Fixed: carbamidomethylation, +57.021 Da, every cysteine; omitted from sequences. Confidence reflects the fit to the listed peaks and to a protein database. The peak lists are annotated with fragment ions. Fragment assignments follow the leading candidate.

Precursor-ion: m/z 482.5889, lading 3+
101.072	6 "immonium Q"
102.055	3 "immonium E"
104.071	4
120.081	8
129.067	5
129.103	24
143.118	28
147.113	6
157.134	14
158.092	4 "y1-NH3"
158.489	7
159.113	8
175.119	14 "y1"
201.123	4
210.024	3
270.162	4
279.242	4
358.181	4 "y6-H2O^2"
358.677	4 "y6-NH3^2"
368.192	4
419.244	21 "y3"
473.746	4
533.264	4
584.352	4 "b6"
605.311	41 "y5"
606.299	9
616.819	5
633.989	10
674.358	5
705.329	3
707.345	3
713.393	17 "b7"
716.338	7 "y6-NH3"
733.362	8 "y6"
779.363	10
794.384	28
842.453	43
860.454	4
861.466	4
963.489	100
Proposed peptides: {"GGLRVTEQGEMIR": "fairly high, 90%"}
Modified residues: none | Precursor mass error: -0.5 ppm | Backbone bonds with an ion: 5 of 12 | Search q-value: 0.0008 | Organism: Escherichia coli | Measured neutral mass: 1444.745 Da | Order not shown by the fragments: G1-T6, G9-E10, M11-I12

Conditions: Sample source (organism): Escherichia coli. Sample conditions: strain: chi1488 (minicell-producing); material: minicells (cell poles); extract: anti-GFP pull-down of MS2-GFP-bound RNA, on-bead tryptic digest. Proteins were proteolysed with trypsin. Measured on Q Exactive Plus. Multiply charged fragments may be listed at their singly charged m/z, since the data were charge-deconvoluted.